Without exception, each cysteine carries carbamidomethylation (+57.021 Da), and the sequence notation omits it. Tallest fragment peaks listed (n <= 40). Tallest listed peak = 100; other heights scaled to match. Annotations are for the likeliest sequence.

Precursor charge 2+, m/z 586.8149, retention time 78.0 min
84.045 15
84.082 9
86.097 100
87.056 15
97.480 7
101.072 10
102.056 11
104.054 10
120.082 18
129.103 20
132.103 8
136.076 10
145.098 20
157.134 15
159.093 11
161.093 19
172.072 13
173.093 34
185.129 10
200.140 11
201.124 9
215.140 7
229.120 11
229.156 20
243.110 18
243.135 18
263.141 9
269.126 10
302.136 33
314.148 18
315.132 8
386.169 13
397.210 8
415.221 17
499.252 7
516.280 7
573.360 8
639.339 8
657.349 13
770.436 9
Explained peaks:
m/z 516.280: y5
m/z 201.124: b2 +SI
m/z 415.221: b4 +DV
m/z 657.349: b6 +LE
m/z 243.110: y2-H2O
m/z 314.148: y3-H2O
m/z 315.132: y3-NH3
m/z 499.252: y5-NH3
m/z 397.210: b4-H2O
m/z 639.339: b6-H2O
m/z 84.045: immonium E-H2O
m/z 86.097: immonium L/I
m/z 87.056: immonium N
m/z 101.072: immonium Q
m/z 102.056: immonium E
Top hit: SIDVLEALANQ
Conf.: 0.65
Measured neutral mass: 1171.615 Da

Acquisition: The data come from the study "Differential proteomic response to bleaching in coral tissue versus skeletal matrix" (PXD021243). The sample: organism: Montipora capitata; material: skeletal matrix; treatment: non-bleached. Protein digestion was performed with trypsin. Fragment spectra were generated by HCD and measured on Q Exactive.